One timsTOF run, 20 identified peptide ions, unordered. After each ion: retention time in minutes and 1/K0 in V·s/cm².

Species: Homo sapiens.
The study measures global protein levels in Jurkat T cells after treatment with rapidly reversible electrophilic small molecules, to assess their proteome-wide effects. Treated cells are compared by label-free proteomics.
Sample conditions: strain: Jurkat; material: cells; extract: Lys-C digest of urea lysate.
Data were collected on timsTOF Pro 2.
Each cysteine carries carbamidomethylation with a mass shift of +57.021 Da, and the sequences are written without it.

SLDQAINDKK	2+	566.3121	17.4	0.916
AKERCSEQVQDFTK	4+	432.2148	17.2	0.725
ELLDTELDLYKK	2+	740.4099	33.7	1.039
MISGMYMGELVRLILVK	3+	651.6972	52.5	0.923
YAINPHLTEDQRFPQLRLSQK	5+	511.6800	31.0	0.856
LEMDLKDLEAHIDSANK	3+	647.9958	36.2	0.880
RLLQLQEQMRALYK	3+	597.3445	31.2	0.841
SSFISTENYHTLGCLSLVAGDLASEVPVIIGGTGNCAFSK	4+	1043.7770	54.7	1.246
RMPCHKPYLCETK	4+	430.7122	15.6	0.741
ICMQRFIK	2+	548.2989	26.3	0.899
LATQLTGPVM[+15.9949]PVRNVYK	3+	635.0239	28.3	0.867
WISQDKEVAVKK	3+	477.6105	18.6	0.772
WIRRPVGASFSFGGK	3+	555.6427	28.0	0.882
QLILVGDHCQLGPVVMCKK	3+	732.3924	32.0	0.993
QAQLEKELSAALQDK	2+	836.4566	33.5	1.123
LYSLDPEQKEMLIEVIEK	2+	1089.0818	41.9	1.261
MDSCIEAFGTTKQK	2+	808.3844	24.9	1.120
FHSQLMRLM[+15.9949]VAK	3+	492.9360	25.4	0.808
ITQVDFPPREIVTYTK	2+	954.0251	33.4	1.198
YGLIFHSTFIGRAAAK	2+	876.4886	31.6	1.155